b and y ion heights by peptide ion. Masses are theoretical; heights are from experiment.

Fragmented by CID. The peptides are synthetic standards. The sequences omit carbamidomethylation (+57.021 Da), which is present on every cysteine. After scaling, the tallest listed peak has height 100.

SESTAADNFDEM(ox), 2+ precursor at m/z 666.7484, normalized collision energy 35
217.082 | 5 b2
295.096 | 6 y2
304.114 | 5 b3
405.162 | 9 b4
410.123 | 20 y3
476.199 | 19 b5
547.236 | 52 b6
557.191 | 46 y4
776.306 | 18 b8
786.261 | 100 y6
857.298 | 49 y7
923.374 | 16 b9
928.335 | 20 y8
1029.383 | 10 y9
1038.401 | 12 b10
1116.415 | 2 y10
1167.444 | 15 b11

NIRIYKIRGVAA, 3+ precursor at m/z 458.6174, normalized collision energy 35
161.092 | 7 y2
192.621 | 1 b3^2
228.134 | 3 b2
237.145 | 1 y5^2
293.687 | 7 y6^2
317.182 | 3 y4
330.695 | 2 b5^2
357.735 | 12 y7^2
384.235 | 18 b3
394.742 | 23 b6^2
439.266 | 49 y8^2
451.285 | 4 b7^2
473.283 | 9 y5
495.808 | 3 y9^2
497.319 | 16 b4
529.335 | 41 b8^2
557.846 | 28 b9^2
573.859 | 60 y10^2
586.367 | 48 y6
607.380 | 47 b10^2
630.401 | 9 y11^2
642.899 | 100 b11^2
660.383 | 19 b5
714.462 | 11 y7
788.478 | 7 b6

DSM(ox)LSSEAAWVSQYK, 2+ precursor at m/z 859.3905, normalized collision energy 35
310.176 | 12 y2
350.102 | 9 b3
438.235 | 13 y3
463.186 | 6 b4
525.267 | 100 y4
541.269 | 4 y9^2
550.218 | 9 b5
584.785 | 14 y10^2
624.335 | 47 y5
628.301 | 1 y11^2
637.250 | 4 b6
684.843 | 3 y12^2
758.361 | 10 y13^2
766.292 | 14 b7
801.877 | 31 y14^2
810.414 | 65 y6
837.329 | 32 b8
881.452 | 31 y7
908.367 | 35 b9
952.489 | 27 y8
1081.531 | 14 y9
1094.446 | 33 b10
1168.563 | 27 y10
1193.514 | 60 b11
1255.595 | 26 y11
1280.546 | 19 b12
1368.679 | 5 y12
1408.605 | 8 b13
1571.668 | 10 b14

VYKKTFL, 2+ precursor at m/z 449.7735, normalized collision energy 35
132.102 | 1 y1
263.139 | 19 b2
279.170 | 5 y2
310.692 | 3 b5^2
318.708 | 5 y5^2
380.218 | 1 y3
384.226 | 12 b6^2
391.234 | 3 b3
400.239 | 59 y6^2
508.313 | 21 y4
519.329 | 4 b4
620.377 | 4 b5
636.408 | 100 y5
767.445 | 5 b6
799.471 | 18 y6

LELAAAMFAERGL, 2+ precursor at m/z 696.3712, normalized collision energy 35
243.134 | 8 b2
345.224 | 13 y3
346.690 | 3 y6^2
356.218 | 8 b3
427.255 | 7 b4
474.267 | 16 y4
498.292 | 11 b5
545.304 | 25 y5
569.329 | 19 b6
575.308 | 9 y11^2
602.313 | 100 b11^2
630.824 | 40 b12^2
639.829 | 6 y12^2
692.373 | 3 y6
700.370 | 2 b7
823.413 | 34 y7
847.438 | 16 b8
894.450 | 28 y8
918.475 | 14 b9
965.487 | 18 y9
1036.524 | 11 y10
1047.518 | 11 b10
1149.609 | 8 y11
1203.619 | 5 b11
1260.641 | 4 b12

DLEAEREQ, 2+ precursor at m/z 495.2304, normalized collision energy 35
147.076 | 4 y1
229.118 | 46 b2
276.119 | 6 y2
358.161 | 38 b3
381.175 | 20 y6^2
422.196 | 5 b7^2
429.198 | 23 b4
432.220 | 29 y3
437.717 | 3 y7^2
558.241 | 14 b5
561.263 | 46 y4
632.300 | 100 y5
714.342 | 16 b6
761.342 | 79 y6
843.384 | 24 b7

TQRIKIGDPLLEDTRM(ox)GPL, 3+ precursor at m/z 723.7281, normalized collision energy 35
229.155 | 5 y2
230.114 | 2 b2
286.176 | 3 y3
345.684 | 5 y6^2
370.742 | 5 b6^2
386.215 | 8 b3
399.253 | 3 b7^2
433.212 | 5 y4
456.767 | 90 b8^2
467.719 | 2 y8^2
499.299 | 14 b4
505.293 | 6 b9^2
524.261 | 5 y9^2
561.835 | 25 b10^2
580.803 | 2 y10^2
589.313 | 10 y5
618.377 | 49 b11^2
627.394 | 16 b5
629.329 | 51 y11^2
682.898 | 27 b12^2
690.360 | 48 y6
715.353 | 5 y13^2
740.478 | 57 b6
771.895 | 2 y14^2
790.936 | 5 b14^2
797.499 | 5 b7
805.387 | 32 y7
868.986 | 11 b15^2
892.485 | 2 y16^2
912.526 | 100 b8
934.430 | 57 y8
942.504 | 11 b16^2
971.015 | 24 b17^2
1047.514 | 40 y9
1122.663 | 3 b10
1160.598 | 5 y10
1257.651 | 36 y11